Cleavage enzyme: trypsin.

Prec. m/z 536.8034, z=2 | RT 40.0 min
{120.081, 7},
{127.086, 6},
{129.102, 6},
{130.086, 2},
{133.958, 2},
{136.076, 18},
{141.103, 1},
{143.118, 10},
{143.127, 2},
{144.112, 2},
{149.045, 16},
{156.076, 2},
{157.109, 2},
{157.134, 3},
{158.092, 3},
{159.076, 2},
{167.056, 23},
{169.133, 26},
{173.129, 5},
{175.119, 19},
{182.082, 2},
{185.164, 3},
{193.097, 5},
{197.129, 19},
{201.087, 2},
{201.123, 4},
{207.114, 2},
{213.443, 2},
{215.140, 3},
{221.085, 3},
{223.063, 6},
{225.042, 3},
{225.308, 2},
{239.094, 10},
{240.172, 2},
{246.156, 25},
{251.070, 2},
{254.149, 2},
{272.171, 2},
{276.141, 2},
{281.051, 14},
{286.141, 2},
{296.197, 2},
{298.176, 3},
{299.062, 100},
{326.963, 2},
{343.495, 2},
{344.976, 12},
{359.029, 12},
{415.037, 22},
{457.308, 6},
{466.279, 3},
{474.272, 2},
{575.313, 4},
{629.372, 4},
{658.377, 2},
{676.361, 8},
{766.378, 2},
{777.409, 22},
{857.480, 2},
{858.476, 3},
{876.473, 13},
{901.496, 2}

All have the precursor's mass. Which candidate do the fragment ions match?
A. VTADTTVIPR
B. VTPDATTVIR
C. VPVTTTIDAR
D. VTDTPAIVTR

C = VPVTTTIDAR. Matching the b and y ions to the spectrum gives 3 for A, 3 for B, 9 for C and 2 for D.

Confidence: firm
Annotation: {"y1": 175.119, "y2": 246.156, "y4": 474.272, "y5": 575.313, "y6": 676.361, "y7": 777.409, "y8": 876.473, "b2": 197.129, "b3": 296.197, "y1-H2O": 157.109, "y1-NH3": 158.092, "y8-H2O": 858.476, "a2": 169.133, "int. PVT": 298.176}